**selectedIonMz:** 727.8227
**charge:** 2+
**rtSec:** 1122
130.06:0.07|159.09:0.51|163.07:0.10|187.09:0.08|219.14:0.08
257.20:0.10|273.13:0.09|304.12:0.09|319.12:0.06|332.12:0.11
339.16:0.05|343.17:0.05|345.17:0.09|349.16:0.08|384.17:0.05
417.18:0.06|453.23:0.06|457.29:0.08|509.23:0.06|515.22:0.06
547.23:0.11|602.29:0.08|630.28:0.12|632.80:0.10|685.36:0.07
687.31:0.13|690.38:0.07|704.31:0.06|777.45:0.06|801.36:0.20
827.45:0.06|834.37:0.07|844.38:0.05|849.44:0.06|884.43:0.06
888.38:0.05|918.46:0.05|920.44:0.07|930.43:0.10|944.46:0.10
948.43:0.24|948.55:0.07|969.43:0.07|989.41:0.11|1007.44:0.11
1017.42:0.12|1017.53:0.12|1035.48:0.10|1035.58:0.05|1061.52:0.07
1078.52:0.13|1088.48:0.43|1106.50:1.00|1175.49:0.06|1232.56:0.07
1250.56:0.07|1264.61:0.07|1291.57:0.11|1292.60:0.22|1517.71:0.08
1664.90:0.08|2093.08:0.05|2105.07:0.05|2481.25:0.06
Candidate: VTEYHGNFSAWSG
Match confidence: 0.99
Modifications: none | Chemical formula: C66H87N17O21 | Monoisotopic mass: 1453.6262 Da | Error: +3.2 ppm | Share of listed intensity explained: 50% | Cleavages seen: 7 of 12 | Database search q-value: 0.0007 | From protein: Cytokine receptor common subunit gamma (IL2RG, P31785) | Position in protein: 300-312 | Observed mass: 1453.631 Da
Interpreted peaks:
mz,ion
159.09,immonium W
163.07,y2
349.16,y3
509.23,b9-18^2
602.29,a5
630.28,b5
687.31,b6
801.36,b7
920.44,a8
930.43,b8-18
948.43,b8
1017.42,b9-18
1035.48,b9
1088.48,b10-18
1106.50,b10
1292.60,b11

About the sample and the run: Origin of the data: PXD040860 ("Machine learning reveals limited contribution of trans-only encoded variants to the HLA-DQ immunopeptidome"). Taxon: Homo sapiens. Sample conditions: run type: fraction series; strain: IHW09075; material: HLA-homozygous B lymphoblastoid cells; medium: RPMI with 15% fetal bovine serum and sodium pyruvate; extract: HLA-DQ-bound peptides (SPVL3 antibody affinity eluate); fraction: RP-HPLC fraction 21. Sample preparation did not include digestion with a protease. Acquisition was done on TripleTOF 5600.